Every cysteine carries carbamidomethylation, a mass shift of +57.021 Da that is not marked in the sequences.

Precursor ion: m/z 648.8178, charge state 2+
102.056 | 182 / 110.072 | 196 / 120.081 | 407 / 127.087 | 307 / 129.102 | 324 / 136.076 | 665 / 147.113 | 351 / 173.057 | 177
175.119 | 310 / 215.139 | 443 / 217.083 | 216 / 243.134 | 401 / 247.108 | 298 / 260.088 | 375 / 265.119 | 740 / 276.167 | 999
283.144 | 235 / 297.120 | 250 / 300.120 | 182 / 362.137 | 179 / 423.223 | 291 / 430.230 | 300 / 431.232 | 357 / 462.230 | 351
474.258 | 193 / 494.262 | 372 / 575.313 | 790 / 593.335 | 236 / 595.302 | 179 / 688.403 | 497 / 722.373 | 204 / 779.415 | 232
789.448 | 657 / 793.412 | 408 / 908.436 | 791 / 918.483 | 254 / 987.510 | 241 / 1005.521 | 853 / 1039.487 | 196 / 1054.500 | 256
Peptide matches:
#1 QKMEGGIEEFK at M+1 | 75%
Measured neutral mass: 1295.621 Da (M+1 peak)
Explained peaks:
147.11  y1
423.22  y3
722.37  y6
908.44  y8
129.10  y1-H2O
102.06  imm(E)
120.08  imm(F)

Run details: Cleaved with trypsin. For these spectra the fragmentation method was HCD.